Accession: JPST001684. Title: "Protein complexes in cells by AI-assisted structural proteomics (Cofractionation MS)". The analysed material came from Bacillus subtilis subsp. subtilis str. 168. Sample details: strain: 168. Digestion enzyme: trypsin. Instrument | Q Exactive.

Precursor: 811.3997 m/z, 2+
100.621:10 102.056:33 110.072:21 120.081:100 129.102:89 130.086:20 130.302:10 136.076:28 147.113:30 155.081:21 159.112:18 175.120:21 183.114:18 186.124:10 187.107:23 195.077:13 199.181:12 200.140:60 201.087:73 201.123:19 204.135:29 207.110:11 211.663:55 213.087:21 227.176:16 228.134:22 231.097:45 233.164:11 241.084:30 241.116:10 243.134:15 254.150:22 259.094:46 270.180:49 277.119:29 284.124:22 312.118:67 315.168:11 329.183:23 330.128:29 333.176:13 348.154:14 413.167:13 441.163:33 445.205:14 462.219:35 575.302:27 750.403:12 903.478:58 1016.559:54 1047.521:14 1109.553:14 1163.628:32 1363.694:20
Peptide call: EEAEFITNLLEEGK
Probability: 99%
Other candidates: n/a
Molecular formula: C71H112N16O27
Precursor mass error: -2.1 ppm
Bond coverage: 10 of 13
Observed mass: 1620.785 Da
Matched peaks: 102.056 a1, 120.081 imm F, 129.102 y1-H2O, 130.086 y1-NH3, 147.113 y1, 186.124 y2-H2O, 187.107 y2-NH3, 199.181 int. LL-CO, 200.140 int. NL-CO, 201.087 int. EA, 204.135 y2, 227.176 int. LL, 228.134 int. NL, 231.097 a2, 241.084 b2-H2O, 243.134 int. LE, 259.094 b2, 277.119 int. EF, 312.118 b3-H2O, 315.168 y3-H2O, 329.183 int. ITN, 330.128 b3, 333.176 y3, 348.154 int. AEF, 441.163 b4-H2O, 462.219 y4, 575.302 y5, 903.478 y8, 1016.559 y9, 1163.628 y10, 1363.694 y12